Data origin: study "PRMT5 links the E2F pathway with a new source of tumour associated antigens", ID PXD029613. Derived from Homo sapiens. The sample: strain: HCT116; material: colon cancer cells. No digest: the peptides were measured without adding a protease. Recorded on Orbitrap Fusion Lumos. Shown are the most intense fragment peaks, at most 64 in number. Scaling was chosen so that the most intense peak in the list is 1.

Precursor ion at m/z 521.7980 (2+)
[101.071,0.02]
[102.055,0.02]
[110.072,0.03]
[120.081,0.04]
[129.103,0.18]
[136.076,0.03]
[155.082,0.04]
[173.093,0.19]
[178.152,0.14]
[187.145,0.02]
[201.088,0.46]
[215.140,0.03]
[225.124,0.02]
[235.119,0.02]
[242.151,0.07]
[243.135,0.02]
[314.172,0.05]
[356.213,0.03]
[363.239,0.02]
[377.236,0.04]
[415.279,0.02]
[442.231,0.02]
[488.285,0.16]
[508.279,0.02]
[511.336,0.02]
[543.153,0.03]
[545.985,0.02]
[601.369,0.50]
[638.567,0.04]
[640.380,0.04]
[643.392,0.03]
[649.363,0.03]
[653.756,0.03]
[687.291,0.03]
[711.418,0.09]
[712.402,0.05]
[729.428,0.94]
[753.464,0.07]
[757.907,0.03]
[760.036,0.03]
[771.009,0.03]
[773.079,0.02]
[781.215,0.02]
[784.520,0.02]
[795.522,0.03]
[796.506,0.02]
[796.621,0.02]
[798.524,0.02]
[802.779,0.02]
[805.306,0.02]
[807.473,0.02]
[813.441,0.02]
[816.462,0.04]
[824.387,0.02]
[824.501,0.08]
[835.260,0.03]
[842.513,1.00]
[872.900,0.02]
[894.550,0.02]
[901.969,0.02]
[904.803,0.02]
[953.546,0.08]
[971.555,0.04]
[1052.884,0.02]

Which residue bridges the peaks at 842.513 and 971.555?
The residue matching the gap of 129.042 is glutamate (E), residue mass 129.043.

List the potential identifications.
#1 AEIQIRIEA, probability 0.99

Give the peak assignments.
{"Imm-Q": 101.071, "Imm-E": 102.055, "a2": 173.093, "b2": 201.088, "EI-CO internal": 215.140, "EI-H2O internal": 225.124, "IQ internal": 242.151, "EI internal": 243.135, "b3": 314.172, "b6++": 356.213, "b4": 442.231, "y4": 488.285, "IQIR internal": 511.336, "y5": 601.369, "b6": 711.418, "y6-NH3": 712.402, "y6": 729.428, "a7": 796.506, "b7-NH3": 807.473, "b7": 824.501, "y7": 842.513, "b8": 953.546, "y8": 971.555}

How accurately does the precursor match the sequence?
The calculated m/z comes out at 521.7982, for an error of -0.4 ppm.

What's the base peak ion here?
The identity of the m/z 842.513 peak is y7: the last 7 residues (IQIRIEA), charge 1+.